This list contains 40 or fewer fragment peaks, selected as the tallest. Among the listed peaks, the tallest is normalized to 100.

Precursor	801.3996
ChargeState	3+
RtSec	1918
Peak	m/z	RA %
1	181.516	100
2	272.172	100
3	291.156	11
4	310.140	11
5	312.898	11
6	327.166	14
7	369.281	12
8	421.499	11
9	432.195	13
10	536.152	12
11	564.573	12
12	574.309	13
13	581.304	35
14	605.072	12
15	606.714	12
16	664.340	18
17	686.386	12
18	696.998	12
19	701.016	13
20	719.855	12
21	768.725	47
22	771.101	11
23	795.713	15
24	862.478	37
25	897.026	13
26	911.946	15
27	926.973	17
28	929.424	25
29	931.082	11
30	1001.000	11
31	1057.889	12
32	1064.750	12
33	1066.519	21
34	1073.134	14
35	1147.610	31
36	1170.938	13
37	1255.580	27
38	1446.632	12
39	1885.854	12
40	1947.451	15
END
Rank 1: WRQGGGGETPTQPSTPLAPPDPR - 60%
Fragment matches: y2 (272.172) | y5 (581.304) | y5^2 (291.156) | y8 (862.478) | y11 (1147.610) | y11^2 (574.309) | b9 (929.424) | b12 (1255.580) | internal-PPD (310.140) | internal-PTQ (327.166)

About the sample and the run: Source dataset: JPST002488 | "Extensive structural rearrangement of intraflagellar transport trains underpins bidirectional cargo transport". Species of origin: Chlamydomonas reinhardtii. Digestion: trypsin. Data were collected on Orbitrap Eclipse.